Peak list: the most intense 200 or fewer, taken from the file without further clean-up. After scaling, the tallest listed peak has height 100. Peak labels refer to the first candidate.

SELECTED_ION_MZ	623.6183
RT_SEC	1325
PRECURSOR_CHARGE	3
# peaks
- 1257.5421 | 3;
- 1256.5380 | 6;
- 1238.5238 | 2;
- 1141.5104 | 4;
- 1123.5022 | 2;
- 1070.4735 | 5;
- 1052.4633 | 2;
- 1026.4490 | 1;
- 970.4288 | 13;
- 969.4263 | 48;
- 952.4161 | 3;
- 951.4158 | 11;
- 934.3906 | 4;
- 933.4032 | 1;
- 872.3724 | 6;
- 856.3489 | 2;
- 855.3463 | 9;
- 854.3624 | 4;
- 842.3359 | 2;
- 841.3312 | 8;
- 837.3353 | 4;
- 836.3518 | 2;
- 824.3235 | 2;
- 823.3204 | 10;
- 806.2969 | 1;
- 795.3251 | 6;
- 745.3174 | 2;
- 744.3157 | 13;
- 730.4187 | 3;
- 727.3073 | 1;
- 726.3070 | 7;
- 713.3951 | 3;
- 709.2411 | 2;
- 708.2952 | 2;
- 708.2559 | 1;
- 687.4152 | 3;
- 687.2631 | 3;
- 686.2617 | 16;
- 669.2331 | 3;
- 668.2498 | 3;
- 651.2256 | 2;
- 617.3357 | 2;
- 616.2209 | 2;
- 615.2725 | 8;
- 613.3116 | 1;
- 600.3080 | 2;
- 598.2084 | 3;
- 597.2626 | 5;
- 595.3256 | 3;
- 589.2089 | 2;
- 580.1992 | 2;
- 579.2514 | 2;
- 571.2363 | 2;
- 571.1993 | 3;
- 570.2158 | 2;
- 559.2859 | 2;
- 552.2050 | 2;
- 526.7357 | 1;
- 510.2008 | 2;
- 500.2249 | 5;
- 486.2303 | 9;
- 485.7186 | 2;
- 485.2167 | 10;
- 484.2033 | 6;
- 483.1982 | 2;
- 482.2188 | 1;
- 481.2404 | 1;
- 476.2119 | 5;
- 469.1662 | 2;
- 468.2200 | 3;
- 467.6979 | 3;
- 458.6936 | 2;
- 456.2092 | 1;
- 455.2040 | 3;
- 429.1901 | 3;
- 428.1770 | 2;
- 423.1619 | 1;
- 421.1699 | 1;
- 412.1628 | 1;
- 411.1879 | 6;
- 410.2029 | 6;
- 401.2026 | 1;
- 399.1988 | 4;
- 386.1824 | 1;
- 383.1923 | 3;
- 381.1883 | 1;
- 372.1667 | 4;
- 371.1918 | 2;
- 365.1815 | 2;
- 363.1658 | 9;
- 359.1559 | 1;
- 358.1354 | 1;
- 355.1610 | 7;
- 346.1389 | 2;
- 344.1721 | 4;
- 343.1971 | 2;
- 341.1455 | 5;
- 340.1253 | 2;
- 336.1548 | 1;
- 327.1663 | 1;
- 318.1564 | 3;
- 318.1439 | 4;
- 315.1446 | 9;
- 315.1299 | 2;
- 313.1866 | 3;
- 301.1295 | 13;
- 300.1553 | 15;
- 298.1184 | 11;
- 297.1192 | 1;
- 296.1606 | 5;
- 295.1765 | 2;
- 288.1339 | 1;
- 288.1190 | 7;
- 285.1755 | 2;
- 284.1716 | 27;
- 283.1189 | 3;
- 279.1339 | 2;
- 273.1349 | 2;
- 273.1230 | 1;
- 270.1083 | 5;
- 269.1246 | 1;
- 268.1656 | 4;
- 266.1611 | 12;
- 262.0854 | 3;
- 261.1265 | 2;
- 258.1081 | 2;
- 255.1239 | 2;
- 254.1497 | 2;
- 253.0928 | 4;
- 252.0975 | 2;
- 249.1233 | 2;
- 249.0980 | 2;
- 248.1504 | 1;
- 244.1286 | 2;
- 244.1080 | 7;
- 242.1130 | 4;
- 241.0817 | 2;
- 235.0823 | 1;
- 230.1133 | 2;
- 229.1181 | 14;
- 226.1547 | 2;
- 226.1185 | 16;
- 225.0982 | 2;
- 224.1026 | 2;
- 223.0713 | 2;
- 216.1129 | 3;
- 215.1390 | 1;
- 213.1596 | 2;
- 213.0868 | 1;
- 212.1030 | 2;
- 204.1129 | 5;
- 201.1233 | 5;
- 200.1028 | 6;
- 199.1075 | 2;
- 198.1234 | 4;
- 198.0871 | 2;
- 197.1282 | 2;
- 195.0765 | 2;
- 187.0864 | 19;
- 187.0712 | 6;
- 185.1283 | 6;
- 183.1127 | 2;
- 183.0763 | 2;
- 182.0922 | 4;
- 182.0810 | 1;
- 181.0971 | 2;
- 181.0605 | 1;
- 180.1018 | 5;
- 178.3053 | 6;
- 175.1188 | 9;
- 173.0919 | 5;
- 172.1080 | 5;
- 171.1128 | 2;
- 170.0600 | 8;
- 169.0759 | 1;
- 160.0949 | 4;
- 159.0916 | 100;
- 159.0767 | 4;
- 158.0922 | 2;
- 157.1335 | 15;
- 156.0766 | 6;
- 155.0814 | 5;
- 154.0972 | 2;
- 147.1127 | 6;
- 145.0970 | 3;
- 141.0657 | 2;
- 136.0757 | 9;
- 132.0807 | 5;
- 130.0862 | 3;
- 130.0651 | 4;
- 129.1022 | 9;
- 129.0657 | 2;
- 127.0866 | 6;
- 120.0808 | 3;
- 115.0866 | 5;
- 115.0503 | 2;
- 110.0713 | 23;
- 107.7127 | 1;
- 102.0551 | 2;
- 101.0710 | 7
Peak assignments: y1 (147.1127) | y2 (284.1716) | y3 (399.1988) | y3^2+ (200.1028) | y4 (486.2303) | y5 (615.2725) | y6 (744.3157) | y7 (872.3724) | y8 (969.4263) | y8^2+ (485.2167) | y9 (1070.4735) | y10 (1141.5104) | y11 (1256.5380) | b2 (115.0503) | b3 (301.1295) | b4 (429.1901) | b5 (500.2249) | b6 (613.3116) | y1-H2O (129.1022) | y1-NH3 (130.0862) | y2-H2O (266.1611) | y3-H2O (381.1883) | y4-H2O (468.2200) | y5-H2O (597.2626) | y6-H2O (726.3070) | y7-H2O (854.3624) | y7-NH3 (855.3463) | y7-NH3^2+ (428.1770) | y8-H2O (951.4158) | y8-H2O^2+ (476.2119) | y9-H2O (1052.4633) | y9-H2O^2+ (526.7357) | y10-H2O (1123.5022) | y11-H2O (1238.5238) | b3-H2O (283.1189) | b4-NH3 (412.1628) | b5-H2O (482.2188) | b5-NH3 (483.1982) | a3 (273.1349) | AT-CO internal (145.0970) | AT-H2O internal (155.0814) | AI-CO internal (157.1335) | DA-CO internal (159.0767) | TP-CO internal (171.1128) | AT internal (173.0919) | TP-H2O internal (181.0971) | AI internal (185.1283) | DA internal (187.0712) | PQ-CO internal (198.1234) | TP internal (199.1075) | ID-CO internal (201.1233) | GW-CO internal (216.1129) | DH-CO internal (225.0982) | PQ internal (226.1185) | ID internal (229.1181) | QE-CO internal (230.1133) | GW internal (244.1080) | DH internal (253.0928) | QE internal (258.1081) | DAT-H2O internal (270.1083) | DAT internal (288.1190) | AID internal (300.1553) | QAI internal (313.1866) | WQ internal (315.1446) | TPQ internal (327.1663) | SDH internal (340.1253) | PQE internal (355.1610) | AIDA internal (371.1918) | GWQ internal (372.1667) | WQA internal (386.1824) | IDAT internal (401.2026) | TPQE internal (456.2092) | ESDH internal (469.1662) | PQEE internal (484.2033) | PQEES internal (571.2363) | PQEESD internal (686.2617) | Imm-Q (101.0710) | Imm-E (102.0551) | Imm-H (110.0713) | Imm-W (159.0916) | Imm-W isotope (160.0949) | y2 isotope (285.1755) | y8^2+ isotope (485.7186) | PQEESD internal isotope (687.2631) | y6-H2O isotope (727.3073) | y6 isotope (745.3174) | y7-NH3 isotope (856.3489) | y8-H2O isotope (952.4161) | y8 isotope (970.4288) | y11 isotope (1257.5421)
Suggested sequence: GGWQAIDATPQEESDHK
Match probability: 99%
Precursor mass error: -0.3 ppm
Share of listed intensity explained: 65%
Cleavages seen: 15 of 16
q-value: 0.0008
Taxon: Scylla paramamosain
Observed mass: 1867.833 Da
Cleavage: one end was not made by the enzyme
Order not shown by the fragments: none

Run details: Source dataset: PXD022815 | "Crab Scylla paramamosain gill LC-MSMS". This one is from Scylla paramamosain. Enzymatic digestion was performed using trypsin. Fragmentation by HCD; spectra measured on Orbitrap Fusion Lumos.